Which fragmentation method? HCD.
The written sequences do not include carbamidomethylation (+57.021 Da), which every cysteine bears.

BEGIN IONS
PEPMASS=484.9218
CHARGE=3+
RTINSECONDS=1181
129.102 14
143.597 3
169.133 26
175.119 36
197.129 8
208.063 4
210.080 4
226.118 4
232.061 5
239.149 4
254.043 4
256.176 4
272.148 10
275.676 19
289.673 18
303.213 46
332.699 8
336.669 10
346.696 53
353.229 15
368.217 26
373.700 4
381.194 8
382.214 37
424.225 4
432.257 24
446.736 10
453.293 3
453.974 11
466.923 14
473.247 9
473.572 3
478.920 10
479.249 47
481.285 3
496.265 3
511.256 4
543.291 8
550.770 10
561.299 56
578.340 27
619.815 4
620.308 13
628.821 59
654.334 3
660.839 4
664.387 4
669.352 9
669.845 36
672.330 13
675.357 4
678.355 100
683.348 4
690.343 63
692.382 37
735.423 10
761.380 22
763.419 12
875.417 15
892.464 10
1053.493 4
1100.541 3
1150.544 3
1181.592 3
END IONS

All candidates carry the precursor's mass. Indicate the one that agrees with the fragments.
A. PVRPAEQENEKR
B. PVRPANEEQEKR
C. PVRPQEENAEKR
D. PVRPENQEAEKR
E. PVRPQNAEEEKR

The peptide is PVRPQNAEEEKR (E). Matching the b and y ions to the spectrum gives 11 for A, 11 for B, 15 for C, 11 for D and 24 for E.

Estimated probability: 99%
Peak assignments: {"143.597": "y_2-17(2+)", "169.133": "a_2", "175.119": "y_1", "197.129": "b_2", "226.118": "PQ internal", "256.176": "VR internal", "272.148": "y_4-18(2+)", "289.673": "b_5(2+)", "303.213": "y_2", "336.669": "y_5-18(2+)", "346.696": "b_6(2+)", "353.229": "b_3", "373.700": "b_7-17(2+)", "381.194": "y_6(2+)", "382.214": "b_7(2+)", "432.257": "y_3", "446.736": "b_8(2+)", "478.920": "p-18(3+)", "479.249": "p-17(3+)", "481.285": "VRPQ internal", "496.265": "RPQN internal", "511.256": "b_9(2+)", "543.291": "y_4-18", "550.770": "y_9(2+)", "561.299": "y_4", "578.340": "b_5", "619.815": "y_10-18(2+)", "620.308": "y_10-17(2+)", "628.821": "y_10(2+)", "664.387": "a_6", "669.352": "y_11-18(2+)", "669.845": "y_11-17(2+)", "672.330": "y_5-18", "675.357": "b_6-17", "678.355": "y_11(2+)", "690.343": "y_5", "692.382": "b_6", "735.423": "a_7", "761.380": "y_6", "763.419": "b_7", "875.417": "y_7", "892.464": "b_8", "1100.541": "y_9", "1150.544": "b_10"}